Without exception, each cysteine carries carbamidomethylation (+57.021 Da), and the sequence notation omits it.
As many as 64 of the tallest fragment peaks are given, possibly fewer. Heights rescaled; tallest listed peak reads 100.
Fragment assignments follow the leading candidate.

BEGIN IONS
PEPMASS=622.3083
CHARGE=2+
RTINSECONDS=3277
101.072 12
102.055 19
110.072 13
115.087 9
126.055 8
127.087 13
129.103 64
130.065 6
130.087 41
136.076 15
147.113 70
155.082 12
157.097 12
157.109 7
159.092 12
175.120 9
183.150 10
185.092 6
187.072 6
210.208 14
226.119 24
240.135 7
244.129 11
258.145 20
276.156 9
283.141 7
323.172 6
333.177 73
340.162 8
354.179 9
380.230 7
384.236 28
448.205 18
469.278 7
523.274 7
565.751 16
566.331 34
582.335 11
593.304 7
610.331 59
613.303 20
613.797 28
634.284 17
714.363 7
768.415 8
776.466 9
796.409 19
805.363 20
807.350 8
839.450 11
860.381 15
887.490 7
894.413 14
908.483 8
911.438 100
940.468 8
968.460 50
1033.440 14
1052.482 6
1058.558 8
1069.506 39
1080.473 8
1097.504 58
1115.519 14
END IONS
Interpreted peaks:
911.44 → b7
333.18 → y3
147.11 → y1
129.10 → y1-H2O
610.33 → b5
1097.50 → b9
968.46 → b8
130.09 → y1-NH3
1069.51 → y9-H2O
613.80 → prec-NH3++
384.24 → b3
258.15 → y2-H2O
613.30 → prec-H2O++
796.41 → b6
102.06 → imm E
448.21 → y4
634.28 → y5
860.38 → y7
894.41 → b7-NH3
159.09 → imm W
582.34 → a5
276.16 → y2
768.42 → a6
940.47 → a8
1080.47 → b9-NH3
593.30 → b5-NH3
187.07 → internal GE
Call: RLNPQ(deam)WDGEK
ID confidence: secure
PTMs: deamidation on Q5
Molecular formula: C54H82N16O18
Matched intensity: 67%
Bond coverage: 6 of 9
Stretches of unproven order: R1-N3, P4-Q5

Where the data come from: Sampled organism(s): Homo sapiens. Sample conditions: material: stimulated saliva; extract: LysC and trypsin digest; method: nano-LC C18 reversed phase, Q Exactive HF, top12 DDA HCD. Peptides were produced with trypsin as the protease. Ion dissociation was performed by HCD.